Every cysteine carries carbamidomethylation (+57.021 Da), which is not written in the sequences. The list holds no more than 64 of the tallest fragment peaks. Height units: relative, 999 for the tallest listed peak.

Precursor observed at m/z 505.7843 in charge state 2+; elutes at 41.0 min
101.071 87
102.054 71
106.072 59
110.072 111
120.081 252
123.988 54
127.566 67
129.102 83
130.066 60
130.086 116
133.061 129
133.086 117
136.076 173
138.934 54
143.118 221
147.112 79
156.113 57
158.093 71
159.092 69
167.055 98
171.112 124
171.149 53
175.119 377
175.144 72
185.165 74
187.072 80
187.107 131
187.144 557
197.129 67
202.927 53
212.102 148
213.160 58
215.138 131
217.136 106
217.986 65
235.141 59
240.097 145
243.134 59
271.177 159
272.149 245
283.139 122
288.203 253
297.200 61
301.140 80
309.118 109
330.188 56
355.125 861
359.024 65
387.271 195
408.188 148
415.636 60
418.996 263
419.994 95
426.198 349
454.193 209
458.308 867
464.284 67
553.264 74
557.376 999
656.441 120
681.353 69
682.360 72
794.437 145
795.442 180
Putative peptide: [-17.0265]-QGADVVAVIR
Match probability: 0.99
Formula: C44H75N13O14 | Error: -1.6 ppm | Matched intensity: 53% | Cleavages seen: 7 of 9 | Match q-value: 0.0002 | Precursor neutral mass: 1009.554 Da
Peak labels: y1 175.12, y2 288.20, y3 387.27, y4 458.31, y5 557.38, y6 656.44, b3 240.10, b4 355.13, b5 454.19, b6 553.26, y1-NH3 158.09, y2-NH3 271.18, a3 212.10, a5 426.20, int(VA-CO) 143.12, int(VA) 171.11, int(VI-CO) 185.17, int(AD) 187.07, int(VI) 213.16, imm Q 101.07

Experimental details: The digestion used trypsin. Precursors were fragmented using HCD; instrument: Q Exactive HF.